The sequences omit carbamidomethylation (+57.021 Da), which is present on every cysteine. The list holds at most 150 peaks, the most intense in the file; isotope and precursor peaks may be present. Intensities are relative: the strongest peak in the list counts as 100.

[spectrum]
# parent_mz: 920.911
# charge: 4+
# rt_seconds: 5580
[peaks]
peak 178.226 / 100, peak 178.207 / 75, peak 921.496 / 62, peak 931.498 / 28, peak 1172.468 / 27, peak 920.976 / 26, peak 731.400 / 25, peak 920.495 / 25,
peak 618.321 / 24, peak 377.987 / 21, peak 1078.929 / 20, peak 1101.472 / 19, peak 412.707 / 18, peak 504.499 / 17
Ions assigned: 618.321 is y5, 731.400 is y6, 931.498 is y8
Best hit: AFVDNYGVAMEMAEK[GG]CCQANAQFAEISENLR
Confidence: 60%
Measured neutral mass: 3679.615 Da

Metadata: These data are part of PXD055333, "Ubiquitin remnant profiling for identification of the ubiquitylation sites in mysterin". Sample from Homo sapiens. The sample: strain: HEK293T; material: cells; genotype: mysterin RING finger and RZ finger mutant (H4014N/H4509A) overexpression; extract: K-ε-GG ubiquitin remnant peptide enrichment. The digesting enzyme was trypsin. The peptide ions were fragmented by HCD; the mass spectrometer was Orbitrap Fusion Lumos.